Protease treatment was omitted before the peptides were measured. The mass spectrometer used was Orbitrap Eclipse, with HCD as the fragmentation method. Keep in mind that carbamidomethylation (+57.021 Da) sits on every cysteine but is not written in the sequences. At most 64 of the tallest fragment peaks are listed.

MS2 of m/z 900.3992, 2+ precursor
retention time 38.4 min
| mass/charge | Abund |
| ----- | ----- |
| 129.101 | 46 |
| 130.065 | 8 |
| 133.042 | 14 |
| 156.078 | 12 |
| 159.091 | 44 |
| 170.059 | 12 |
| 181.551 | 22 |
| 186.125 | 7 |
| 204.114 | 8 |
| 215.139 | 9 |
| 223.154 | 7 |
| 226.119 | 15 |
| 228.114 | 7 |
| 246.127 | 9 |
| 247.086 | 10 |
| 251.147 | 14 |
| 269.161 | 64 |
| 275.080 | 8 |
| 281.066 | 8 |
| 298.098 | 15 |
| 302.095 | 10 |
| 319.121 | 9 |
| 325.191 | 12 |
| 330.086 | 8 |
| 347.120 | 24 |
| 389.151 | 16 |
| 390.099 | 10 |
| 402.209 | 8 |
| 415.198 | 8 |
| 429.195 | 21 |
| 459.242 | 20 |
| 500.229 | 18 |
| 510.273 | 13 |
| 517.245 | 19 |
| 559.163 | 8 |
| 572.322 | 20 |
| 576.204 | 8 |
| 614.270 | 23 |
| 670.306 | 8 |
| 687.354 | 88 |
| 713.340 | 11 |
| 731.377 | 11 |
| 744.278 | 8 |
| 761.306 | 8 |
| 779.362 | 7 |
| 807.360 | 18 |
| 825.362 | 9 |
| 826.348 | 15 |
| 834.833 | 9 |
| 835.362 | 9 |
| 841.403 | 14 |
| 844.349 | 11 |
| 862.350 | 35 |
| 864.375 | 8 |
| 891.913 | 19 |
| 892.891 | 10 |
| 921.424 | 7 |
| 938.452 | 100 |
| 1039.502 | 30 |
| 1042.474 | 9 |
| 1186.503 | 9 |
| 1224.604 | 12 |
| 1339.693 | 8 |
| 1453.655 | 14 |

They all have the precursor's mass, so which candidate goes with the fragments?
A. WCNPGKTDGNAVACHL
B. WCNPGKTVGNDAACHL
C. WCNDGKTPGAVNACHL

Which one? C, WCNDGKTPGAVNACHL.

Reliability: 99%
Peak identities:
m/z 938.452: y9
m/z 269.161: y2
m/z 159.091: imm(W)
m/z 862.350: b7
m/z 1039.502: y10
m/z 347.120: b2
m/z 614.270: y5
m/z 429.195: y3
m/z 807.360: y15^2+
m/z 500.229: y4
m/z 226.119: int. PGA
m/z 826.348: b15-NH3^2+
m/z 298.098: int. CH
m/z 841.403: y8
m/z 133.042: imm(C(cam))
m/z 1224.604: y12
m/z 844.349: b7-H2O
m/z 713.340: y6
m/z 247.086: int. CN-CO
m/z 319.121: a2
m/z 559.163: b4-NH3
m/z 761.306: b6
m/z 744.278: b6-NH3
m/z 275.080: int. CN
m/z 186.125: int. GK
m/z 921.424: y9-NH3